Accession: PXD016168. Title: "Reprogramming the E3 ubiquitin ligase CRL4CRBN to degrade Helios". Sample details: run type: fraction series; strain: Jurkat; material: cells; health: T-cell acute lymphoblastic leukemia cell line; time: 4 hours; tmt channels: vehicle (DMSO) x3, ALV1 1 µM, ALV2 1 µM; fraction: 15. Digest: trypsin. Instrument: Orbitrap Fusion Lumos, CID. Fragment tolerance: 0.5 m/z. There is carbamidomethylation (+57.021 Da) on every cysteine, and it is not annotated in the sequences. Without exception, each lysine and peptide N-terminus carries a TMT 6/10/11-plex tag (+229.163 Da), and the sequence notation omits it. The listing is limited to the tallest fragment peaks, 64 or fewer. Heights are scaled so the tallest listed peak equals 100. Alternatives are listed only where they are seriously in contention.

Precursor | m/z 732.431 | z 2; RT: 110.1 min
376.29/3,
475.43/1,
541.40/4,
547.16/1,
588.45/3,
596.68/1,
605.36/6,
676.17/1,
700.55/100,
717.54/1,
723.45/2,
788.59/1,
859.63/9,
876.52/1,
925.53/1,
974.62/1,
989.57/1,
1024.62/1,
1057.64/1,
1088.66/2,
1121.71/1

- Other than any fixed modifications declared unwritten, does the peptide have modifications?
  Yes, report oxidation on M2.

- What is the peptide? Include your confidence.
  LM[Oxidation]DAAELVK (prob. 99%)

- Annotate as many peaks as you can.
  y1 at 376.29, y2 at 475.43, y3 at 588.45, b3 at 605.36, y4-NH3 at 700.55, y6 at 859.63, b6 at 876.52, b7 at 989.57, b8 at 1088.66